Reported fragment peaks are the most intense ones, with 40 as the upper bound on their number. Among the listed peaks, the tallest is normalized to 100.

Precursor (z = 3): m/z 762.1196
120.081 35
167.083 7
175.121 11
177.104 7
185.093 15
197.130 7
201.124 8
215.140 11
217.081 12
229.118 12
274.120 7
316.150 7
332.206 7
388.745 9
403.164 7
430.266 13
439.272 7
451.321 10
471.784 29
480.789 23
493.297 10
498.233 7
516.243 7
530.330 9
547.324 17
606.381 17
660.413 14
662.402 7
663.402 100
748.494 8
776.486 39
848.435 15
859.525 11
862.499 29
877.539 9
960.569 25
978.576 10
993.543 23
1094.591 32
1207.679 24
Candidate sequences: {"(+304.21)-TSLGITTVLTMTTLSTIAR": 0.90}
Molecular formula: C93[13C]7H179N23[15N]2O32S
Calculated monoisotopic mass: 2283.3044 Da
Intensity explained: 62%
Bond coverage: 13 of 18
Identified fragments:
120.081 35 n/a
167.083 7 n/a
175.121 11 y1
177.104 7 n/a
185.093 15 n/a
197.130 7 int. IT-H2O
201.124 8 int. SL
215.140 11 int. IT
217.081 12 n/a
229.118 12 n/a
274.120 7 n/a
316.150 7 n/a
332.206 7 n/a
388.745 9 n/a
403.164 7 n/a
430.266 13 n/a
439.272 7 n/a
451.321 10 n/a
471.784 29 n/a
480.789 23 n/a
493.297 10 b2
498.233 7 n/a
516.243 7 n/a
530.330 9 n/a
547.324 17 y5
606.381 17 b3
660.413 14 y6
662.402 7 n/a
663.402 100 b4
748.494 8 a5
776.486 39 b5
848.435 15 n/a
859.525 11 b6-H2O
862.499 29 y8
877.539 9 b6
960.569 25 b7-H2O
978.576 10 b7
993.543 23 y9
1094.591 32 y10
1207.679 24 y11

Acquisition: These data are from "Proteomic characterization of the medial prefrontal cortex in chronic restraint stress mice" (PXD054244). Organism(s): Mus musculus. Experimental condition: material: medial prefrontal cortex. Digestion: trypsin. Spectra from Orbitrap Fusion Lumos.